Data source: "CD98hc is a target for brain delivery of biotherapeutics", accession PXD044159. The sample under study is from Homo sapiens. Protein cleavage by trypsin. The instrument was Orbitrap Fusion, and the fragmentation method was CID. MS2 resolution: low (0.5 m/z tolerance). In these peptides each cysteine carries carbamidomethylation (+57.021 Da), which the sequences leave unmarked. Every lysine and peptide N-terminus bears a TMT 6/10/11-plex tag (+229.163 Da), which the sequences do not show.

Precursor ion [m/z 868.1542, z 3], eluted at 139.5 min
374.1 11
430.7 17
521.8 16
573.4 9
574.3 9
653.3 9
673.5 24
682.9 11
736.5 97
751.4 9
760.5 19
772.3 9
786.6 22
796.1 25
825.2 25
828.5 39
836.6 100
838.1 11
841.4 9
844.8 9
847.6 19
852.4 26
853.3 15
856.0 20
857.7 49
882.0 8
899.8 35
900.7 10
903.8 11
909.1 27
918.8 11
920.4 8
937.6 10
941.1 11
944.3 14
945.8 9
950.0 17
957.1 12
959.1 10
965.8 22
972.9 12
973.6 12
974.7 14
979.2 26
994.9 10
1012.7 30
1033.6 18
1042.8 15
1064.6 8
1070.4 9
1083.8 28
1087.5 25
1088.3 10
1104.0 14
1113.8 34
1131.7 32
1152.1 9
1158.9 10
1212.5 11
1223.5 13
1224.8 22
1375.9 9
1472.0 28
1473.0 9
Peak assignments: y6 at 673.5; y7 at 786.6; y8 at 899.8; y9 at 1012.7; y10 at 1083.8; y14 at 1472.0; y14++ at 736.5; y15++ at 772.3; y21++ at 1158.9; b6 at 973.6; b8 at 1131.7; b12++ at 760.5; b13++ at 796.1; b14++ at 852.4; b15++ at 909.1; b16++ at 965.8; y18-NH3++ at 920.4; b11-H2O++ at 682.9; y8 13C at 900.7; y14 13C at 1473.0
Candidates:
1. GHCYLLSAPGPHALLLVTQLGR | confident
Modifications: only the fixed ones; Molecular formula: C115[13C]4H193N32[15N]O30S; Calculated mass: 2601.4416 Da; Precursor error: -0.3 ppm; Intensity explained: 39%; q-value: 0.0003; Taxon: Homo sapiens